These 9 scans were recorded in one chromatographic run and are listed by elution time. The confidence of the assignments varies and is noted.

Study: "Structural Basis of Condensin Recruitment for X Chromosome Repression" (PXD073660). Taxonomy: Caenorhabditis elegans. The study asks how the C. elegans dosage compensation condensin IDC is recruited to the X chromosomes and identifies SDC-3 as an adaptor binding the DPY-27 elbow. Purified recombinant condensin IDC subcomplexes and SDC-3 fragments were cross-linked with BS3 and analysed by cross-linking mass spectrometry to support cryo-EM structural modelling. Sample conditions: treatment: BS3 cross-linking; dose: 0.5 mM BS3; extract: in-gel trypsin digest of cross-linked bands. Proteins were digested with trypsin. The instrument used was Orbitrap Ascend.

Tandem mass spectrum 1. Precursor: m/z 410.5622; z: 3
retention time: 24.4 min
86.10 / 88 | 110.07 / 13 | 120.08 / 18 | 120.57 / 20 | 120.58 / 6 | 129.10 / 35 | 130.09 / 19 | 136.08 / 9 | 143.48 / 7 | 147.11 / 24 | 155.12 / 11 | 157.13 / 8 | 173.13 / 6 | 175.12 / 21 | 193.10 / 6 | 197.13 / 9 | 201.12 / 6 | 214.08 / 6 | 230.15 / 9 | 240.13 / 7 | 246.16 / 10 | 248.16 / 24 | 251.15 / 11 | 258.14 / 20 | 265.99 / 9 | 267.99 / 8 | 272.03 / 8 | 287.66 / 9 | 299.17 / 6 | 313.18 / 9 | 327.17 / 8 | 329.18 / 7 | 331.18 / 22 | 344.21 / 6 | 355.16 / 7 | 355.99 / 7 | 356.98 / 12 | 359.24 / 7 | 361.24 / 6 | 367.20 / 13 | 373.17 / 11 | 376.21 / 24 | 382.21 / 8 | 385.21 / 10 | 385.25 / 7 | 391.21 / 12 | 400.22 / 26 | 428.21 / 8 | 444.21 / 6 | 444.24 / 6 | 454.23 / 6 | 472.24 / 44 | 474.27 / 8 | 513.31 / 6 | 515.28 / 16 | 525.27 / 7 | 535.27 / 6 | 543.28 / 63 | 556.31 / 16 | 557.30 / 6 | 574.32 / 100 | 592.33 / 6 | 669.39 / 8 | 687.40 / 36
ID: KEDVAIGS[-18.0106]SITK - 45%; KEDVAIGSS[-18.0106]ITK - 45%
Annotation under the best match: 147.11 is y1 | 248.16 is y2 | 361.24 is y3 | 574.32 is y6 | 287.66 is y6++ | 687.40 is y7 | 344.21 is y7++ | 258.14 is b2 | 373.17 is b3 | 472.24 is b4 | 543.28 is b5 | 129.10 is y1-H2O | 130.09 is y1-NH3 | 556.31 is y6-H2O | 669.39 is y7-H2O | 240.13 is b2-H2O | 120.57 is b2-H2O++ | 355.16 is b3-H2O | 454.23 is b4-H2O | 525.27 is b5-H2O | 230.15 is a2 | 444.24 is a4 | 515.28 is a5 | 173.13 is int SI-CO | 201.12 is int SI | 214.08 is int GS[-18.0106]S | 327.17 is int IGS[-18.0106]S | 86.10 is L/I immonium

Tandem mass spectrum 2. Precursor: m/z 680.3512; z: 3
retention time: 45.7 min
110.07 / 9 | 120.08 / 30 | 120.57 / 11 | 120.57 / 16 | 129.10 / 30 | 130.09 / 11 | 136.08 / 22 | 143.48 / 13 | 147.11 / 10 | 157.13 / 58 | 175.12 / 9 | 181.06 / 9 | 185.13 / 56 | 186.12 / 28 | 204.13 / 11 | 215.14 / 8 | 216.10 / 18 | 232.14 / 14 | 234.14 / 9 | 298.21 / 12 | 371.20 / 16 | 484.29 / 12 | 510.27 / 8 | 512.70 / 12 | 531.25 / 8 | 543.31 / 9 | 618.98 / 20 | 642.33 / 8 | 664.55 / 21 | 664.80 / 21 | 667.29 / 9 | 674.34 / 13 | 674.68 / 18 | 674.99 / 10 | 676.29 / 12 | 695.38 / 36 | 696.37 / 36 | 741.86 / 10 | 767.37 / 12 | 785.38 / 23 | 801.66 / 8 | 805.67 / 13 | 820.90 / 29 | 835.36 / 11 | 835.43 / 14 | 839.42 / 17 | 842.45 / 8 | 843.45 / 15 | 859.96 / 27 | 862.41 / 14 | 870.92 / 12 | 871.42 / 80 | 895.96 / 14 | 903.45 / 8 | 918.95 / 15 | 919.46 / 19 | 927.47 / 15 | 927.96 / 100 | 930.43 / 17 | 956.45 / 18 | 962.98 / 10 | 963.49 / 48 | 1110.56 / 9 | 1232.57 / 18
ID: LALTASHIN[+0.9840]QM[+15.9949]FPNIHSK - 50%; LALTASHINQ[+0.9840]M[+15.9949]FPNIHSK - 30%; LALTASHINQM[+15.9949]FPN[+0.9840]IHSK - 20%
Annotation under the best match: 147.11 is y1 | 234.14 is y2 | 371.20 is y3 | 484.29 is y4 | 695.38 is y6 | 842.45 is y7 | 1232.57 is y10 | 741.86 is y12++ | 785.38 is y13++ | 820.90 is y14++ | 871.42 is y15++ | 927.96 is y16++ | 618.98 is y16+++ | 963.49 is y17++ | 185.13 is b2 | 298.21 is b3 | 903.45 is b16++ | 129.10 is y1-H2O | 130.09 is y1-NH3 | 839.42 is y15-CH4SO++ | 862.41 is y15-H2O++ | 895.96 is y16-CH4SO++ | 918.95 is y16-H2O++ | 157.13 is a2 | 674.34 is p-H2O+++ | 674.68 is p-NH3+++ | 215.14 is int LT | 110.07 is H immonium | 120.08 is F immonium | 919.46 is y16-H2O++ isotope

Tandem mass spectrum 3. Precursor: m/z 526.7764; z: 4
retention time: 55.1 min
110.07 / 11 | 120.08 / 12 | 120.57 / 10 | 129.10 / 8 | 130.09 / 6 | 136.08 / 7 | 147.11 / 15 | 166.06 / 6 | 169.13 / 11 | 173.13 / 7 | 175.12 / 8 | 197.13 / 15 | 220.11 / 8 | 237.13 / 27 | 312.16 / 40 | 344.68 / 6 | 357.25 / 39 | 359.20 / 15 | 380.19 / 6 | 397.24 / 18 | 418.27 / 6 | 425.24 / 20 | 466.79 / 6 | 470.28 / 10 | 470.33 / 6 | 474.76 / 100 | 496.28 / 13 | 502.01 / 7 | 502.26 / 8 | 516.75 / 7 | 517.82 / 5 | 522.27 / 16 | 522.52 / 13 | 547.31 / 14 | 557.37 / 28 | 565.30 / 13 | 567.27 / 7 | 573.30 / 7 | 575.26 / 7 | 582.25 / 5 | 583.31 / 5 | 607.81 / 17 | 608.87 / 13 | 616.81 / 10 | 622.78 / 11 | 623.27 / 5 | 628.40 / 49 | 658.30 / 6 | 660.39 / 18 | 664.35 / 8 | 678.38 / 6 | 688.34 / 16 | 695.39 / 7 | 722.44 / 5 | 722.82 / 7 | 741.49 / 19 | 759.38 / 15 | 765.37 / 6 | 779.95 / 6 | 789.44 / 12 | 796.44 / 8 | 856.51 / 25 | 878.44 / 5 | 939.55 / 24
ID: VHINGC[+57.0215]HTLLSLALS[-18.0106]M[+15.9949]PSR - 85%
Monoisotopic mass: 2103.0717 Da
Explained intensity: 24%
Residues the ladder does not order: I3-L9, S15-M16, P17-S18
Annotation: 175.12 is y1 | 359.20 is y3 | 575.26 is y5 | 688.34 is y6 | 344.68 is y6++ | 759.38 is y7 | 380.19 is y7++ | 502.01 is y18++++ | 237.13 is b2 | 516.75 is b9++ | 573.30 is b10++ | 616.81 is b11++ | 695.39 is y7-CH4SO | 607.81 is b11-H2O++ | 664.35 is b12-H2O++ | 522.27 is p-H2O++++ | 522.52 is p-NH3++++ | 110.07 is H immonium | 502.26 is y18++++ isotope

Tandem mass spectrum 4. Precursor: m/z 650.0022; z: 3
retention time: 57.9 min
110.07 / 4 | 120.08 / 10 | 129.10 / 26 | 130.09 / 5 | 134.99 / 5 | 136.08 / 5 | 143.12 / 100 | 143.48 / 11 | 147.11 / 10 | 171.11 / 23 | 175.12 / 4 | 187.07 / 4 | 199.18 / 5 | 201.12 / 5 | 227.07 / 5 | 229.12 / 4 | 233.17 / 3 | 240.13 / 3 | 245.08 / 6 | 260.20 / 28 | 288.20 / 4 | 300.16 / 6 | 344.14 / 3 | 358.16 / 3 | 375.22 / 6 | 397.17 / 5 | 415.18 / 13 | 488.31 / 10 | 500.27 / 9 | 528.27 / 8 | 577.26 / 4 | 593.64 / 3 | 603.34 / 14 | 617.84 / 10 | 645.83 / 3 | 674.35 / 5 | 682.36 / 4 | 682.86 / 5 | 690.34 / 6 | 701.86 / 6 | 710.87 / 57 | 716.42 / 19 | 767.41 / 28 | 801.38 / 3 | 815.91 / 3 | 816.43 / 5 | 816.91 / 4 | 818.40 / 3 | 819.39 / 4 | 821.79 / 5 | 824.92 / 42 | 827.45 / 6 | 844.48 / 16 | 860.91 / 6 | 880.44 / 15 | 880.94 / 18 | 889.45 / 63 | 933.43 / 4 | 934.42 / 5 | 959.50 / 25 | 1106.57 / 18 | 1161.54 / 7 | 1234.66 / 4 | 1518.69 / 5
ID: GIEDLGEKFN[+0.9840]QLDLDLK - 98%
Monoisotopic mass: 1946.9837 Da
Explained intensity: 85%
Residues the ladder does not order: G1-I2
Annotation: 147.11 is y1 | 260.20 is y2 | 375.22 is y3 | 488.31 is y4 | 603.34 is y5 | 716.42 is y6 | 844.48 is y7 | 959.50 is y8 | 1106.57 is y9 | 1234.66 is y10 | 617.84 is y10++ | 682.36 is y11++ | 710.87 is y12++ | 767.41 is y13++ | 824.92 is y14++ | 889.45 is y15++ | 171.11 is b2 | 300.16 is b3 | 415.18 is b4 | 528.27 is b5 | 129.10 is y1-H2O | 130.09 is y1-NH3 | 827.45 is y7-NH3 | 701.86 is y12-H2O++ | 815.91 is y14-H2O++ | 880.44 is y15-H2O++ | 397.17 is b4-H2O | 143.12 is a2 | 500.27 is a5 | 187.07 is int GE | 201.12 is int DL-CO | 227.07 is int ED-H2O | 229.12 is int DL | 245.08 is int ED | 344.14 is int DLD | 358.16 is int IED | 120.08 is F immonium | 682.86 is y11++ isotope | 880.94 is y15-H2O++ isotope

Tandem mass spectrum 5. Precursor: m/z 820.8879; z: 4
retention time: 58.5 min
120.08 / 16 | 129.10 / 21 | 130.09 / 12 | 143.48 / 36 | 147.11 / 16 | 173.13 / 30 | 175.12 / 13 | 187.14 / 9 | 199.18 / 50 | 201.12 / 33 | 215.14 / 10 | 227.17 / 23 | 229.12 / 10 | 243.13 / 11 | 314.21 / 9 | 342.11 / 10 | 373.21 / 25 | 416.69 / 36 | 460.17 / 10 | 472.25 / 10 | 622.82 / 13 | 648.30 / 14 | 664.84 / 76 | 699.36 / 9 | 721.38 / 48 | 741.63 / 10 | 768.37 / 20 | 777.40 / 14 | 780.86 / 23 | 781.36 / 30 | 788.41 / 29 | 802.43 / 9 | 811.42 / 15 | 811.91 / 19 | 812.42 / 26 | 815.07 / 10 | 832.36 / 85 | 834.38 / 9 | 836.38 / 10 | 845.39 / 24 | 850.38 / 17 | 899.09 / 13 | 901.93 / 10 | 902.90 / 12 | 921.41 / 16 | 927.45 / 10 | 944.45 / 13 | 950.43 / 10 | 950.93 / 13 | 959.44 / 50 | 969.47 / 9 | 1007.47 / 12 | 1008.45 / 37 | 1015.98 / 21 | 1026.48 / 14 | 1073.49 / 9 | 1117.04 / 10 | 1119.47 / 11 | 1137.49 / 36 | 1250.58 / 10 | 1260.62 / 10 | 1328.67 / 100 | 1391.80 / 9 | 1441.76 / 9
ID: IIDDLENKTM[+15.9949]ADNAELDIIESAWM[+31.9898]QPEK - 60%; IIDDLENKTM[+15.9949]ADNAELDIIESAW[+31.9898]MQPEK - 30%
Annotation under the best match: 147.11 is y1 | 373.21 is y3 | 850.38 is y6 | 921.41 is y7 | 1008.45 is y8 | 1137.49 is y9 | 1250.58 is y10 | 227.17 is b2 | 699.36 is b6 | 1260.62 is b11 | 780.86 is b14++ | 845.39 is b15++ | 901.93 is b16++ | 959.44 is b17++ | 1015.98 is b18++ | 129.10 is y1-H2O | 130.09 is y1-NH3 | 832.36 is y6-H2O | 416.69 is y6-H2O++ | 1119.47 is y9-H2O | 944.45 is y16-H2O++ | 836.38 is b15-H2O++ | 950.43 is b17-H2O++ | 950.93 is b17-NH3++ | 1007.47 is b18-NH3++ | 199.18 is a2 | 314.21 is a3 | 201.12 is int ID-CO | 215.14 is int LE-CO | 229.12 is int ID | 243.13 is int LE | 781.36 is b14++ isotope

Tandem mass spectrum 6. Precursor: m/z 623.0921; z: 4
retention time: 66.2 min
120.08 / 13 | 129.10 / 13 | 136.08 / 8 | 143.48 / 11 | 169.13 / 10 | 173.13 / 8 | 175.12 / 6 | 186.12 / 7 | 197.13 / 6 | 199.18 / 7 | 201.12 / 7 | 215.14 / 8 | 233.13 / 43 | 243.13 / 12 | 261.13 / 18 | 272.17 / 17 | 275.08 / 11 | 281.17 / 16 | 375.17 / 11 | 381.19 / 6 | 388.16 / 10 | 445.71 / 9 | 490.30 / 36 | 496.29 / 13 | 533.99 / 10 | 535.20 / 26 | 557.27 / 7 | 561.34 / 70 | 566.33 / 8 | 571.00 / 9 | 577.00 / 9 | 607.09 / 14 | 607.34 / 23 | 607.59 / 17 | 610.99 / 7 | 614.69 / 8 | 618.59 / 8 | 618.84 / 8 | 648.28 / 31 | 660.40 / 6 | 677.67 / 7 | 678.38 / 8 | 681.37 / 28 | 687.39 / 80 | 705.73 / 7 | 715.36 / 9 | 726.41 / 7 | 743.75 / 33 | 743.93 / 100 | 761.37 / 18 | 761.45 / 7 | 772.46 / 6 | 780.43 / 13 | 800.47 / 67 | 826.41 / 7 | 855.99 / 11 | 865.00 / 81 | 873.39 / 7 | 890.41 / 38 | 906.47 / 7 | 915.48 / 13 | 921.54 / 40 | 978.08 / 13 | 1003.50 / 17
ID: M[+15.9949]INC[+57.0215]LLELLELRVDTVAGTK[+57.0215]K - 70%
Annotation: 490.30 is y4 | 561.34 is y5 | 281.17 is y5++ | 660.40 is y6 | 761.45 is y7 | 566.33 is y10++ | 687.39 is y12++ | 743.93 is y13++ | 496.29 is y13+++ | 800.47 is y14++ | 533.99 is y14+++ | 865.00 is y15++ | 577.00 is y15+++ | 921.54 is y16++ | 614.69 is y16+++ | 978.08 is y17++ | 705.73 is y18+++ | 743.75 is y19+++ | 261.13 is b2 | 375.17 is b3 | 535.20 is b4 | 648.28 is b5 | 761.37 is b6 | 890.41 is b7 | 1003.50 is b8 | 915.48 is b15++ | 129.10 is y1-H2O | 678.38 is y12-H2O++ | 855.99 is y15-H2O++ | 197.13 is b2-CH4SO | 826.41 is b7-CH4SO | 873.39 is b7-NH3 | 906.47 is b15-H2O++ | 233.13 is a2 | 607.09 is p-CH4SO++++ | 618.59 is p-H2O++++ | 618.84 is p-NH3++++ | 173.13 is int TV-CO | 201.12 is int TV | 215.14 is int LE-CO | 243.13 is int LE | 275.08 is int NC[+57.0215] | 388.16 is int INC[+57.0215] | 607.34 is p-CH4SO++++ isotope | 607.59 is p-CH4SO++++ 2nd isotope

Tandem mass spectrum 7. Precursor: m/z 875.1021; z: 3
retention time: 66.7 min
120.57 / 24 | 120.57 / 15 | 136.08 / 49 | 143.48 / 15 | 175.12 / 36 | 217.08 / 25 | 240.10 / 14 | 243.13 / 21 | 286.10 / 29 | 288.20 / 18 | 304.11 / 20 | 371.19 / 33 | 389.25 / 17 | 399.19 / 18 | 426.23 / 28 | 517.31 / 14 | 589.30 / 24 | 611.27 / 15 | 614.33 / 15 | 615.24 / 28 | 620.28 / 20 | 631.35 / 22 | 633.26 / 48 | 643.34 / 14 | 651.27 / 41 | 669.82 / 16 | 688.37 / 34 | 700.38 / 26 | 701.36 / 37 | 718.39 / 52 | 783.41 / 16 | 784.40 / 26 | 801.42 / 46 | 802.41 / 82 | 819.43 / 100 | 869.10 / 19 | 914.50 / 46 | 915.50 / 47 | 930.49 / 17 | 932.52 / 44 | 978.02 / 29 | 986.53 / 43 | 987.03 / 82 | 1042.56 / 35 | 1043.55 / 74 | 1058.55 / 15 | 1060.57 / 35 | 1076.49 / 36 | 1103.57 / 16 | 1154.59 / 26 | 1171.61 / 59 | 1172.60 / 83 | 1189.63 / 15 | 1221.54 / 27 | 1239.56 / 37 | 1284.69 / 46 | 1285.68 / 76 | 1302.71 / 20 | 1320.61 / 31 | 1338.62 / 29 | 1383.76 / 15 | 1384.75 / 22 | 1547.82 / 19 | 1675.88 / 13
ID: not identified

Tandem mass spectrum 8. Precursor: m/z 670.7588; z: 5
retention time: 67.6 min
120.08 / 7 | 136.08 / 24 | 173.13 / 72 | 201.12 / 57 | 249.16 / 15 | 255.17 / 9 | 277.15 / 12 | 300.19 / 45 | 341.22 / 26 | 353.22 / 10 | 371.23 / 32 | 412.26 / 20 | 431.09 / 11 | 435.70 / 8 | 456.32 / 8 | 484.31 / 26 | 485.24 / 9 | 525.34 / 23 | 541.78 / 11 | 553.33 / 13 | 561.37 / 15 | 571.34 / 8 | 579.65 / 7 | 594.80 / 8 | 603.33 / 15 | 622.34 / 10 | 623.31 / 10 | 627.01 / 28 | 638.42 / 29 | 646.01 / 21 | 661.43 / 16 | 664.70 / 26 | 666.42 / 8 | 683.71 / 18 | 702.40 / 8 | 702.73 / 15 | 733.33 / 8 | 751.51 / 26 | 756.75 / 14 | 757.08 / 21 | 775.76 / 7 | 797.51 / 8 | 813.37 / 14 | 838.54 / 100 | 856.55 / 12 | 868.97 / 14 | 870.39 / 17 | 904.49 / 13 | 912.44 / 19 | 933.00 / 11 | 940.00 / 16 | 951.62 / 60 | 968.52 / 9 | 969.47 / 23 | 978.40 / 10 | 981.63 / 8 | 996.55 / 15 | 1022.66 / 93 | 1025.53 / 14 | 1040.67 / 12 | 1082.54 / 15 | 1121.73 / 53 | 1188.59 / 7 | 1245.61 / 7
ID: D[+57.0215]RPSVEEVIYLLAATELVHVDSDKNKVPR - 10%; DRPSVE[+57.0215]EVIYLLAATELVHVDSDKNKVPR - 10%; DRPSVEE[+57.0215]VIYLLAATELVHVDSDKNKVPR - 10%
Annotation under the best match: 868.97 is y15++ | 579.65 is y15+++ | 904.49 is y16++ | 603.33 is y16+++ | 940.00 is y17++ | 627.01 is y17+++ | 996.55 is y18++ | 664.70 is y18+++ | 702.40 is y19+++ | 756.75 is y20+++ | 870.39 is b7 | 435.70 is b7++ | 969.47 is b8 | 485.24 is b8++ | 1082.54 is b9 | 541.78 is b9++ | 1245.61 is b10 | 623.31 is b10++ | 136.08 is Y immonium | 702.73 is y19+++ isotope | 757.08 is y20+++ isotope

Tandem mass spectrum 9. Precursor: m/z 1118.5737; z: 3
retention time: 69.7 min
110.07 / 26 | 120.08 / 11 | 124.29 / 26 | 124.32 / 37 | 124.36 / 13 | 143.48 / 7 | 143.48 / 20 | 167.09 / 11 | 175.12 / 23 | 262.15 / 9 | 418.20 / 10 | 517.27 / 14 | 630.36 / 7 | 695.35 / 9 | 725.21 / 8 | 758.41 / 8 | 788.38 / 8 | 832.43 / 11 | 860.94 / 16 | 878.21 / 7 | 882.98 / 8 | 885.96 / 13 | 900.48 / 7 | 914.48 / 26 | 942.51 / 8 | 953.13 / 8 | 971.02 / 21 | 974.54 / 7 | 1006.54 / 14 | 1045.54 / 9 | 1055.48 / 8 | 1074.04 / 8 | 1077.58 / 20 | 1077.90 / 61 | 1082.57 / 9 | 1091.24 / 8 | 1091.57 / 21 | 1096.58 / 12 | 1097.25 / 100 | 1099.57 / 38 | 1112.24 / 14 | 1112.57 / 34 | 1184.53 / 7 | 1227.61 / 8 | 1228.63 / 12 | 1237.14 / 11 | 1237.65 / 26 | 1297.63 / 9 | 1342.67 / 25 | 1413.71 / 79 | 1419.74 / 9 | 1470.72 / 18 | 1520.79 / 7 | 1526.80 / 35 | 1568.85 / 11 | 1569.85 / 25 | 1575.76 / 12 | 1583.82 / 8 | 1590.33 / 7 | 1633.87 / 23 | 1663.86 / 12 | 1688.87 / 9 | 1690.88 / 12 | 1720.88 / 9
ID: M[+15.9949]GETVRPSSIVSFLLH[+57.0215]IANENNLQIVQDR - 35%
Annotation: 175.12 is y1 | 418.20 is y3 | 517.27 is y4 | 630.36 is y5 | 758.41 is y6 | 1099.57 is y9 | 1228.63 is y10 | 1342.67 is y11 | 1413.71 is y12 | 1526.80 is y13 | 1720.88 is y14 | 860.94 is y14++ | 1520.79 is b14 | 1633.87 is b15 | 914.48 is b16++ | 971.02 is b17++ | 1006.54 is b18++ | 1590.33 is b28++ | 1082.57 is y9-NH3 | 695.35 is b13-H2O++ | 1097.25 is p-CH4SO+++ | 1112.57 is p-H2O+++ | 110.07 is H immonium | 120.08 is F immonium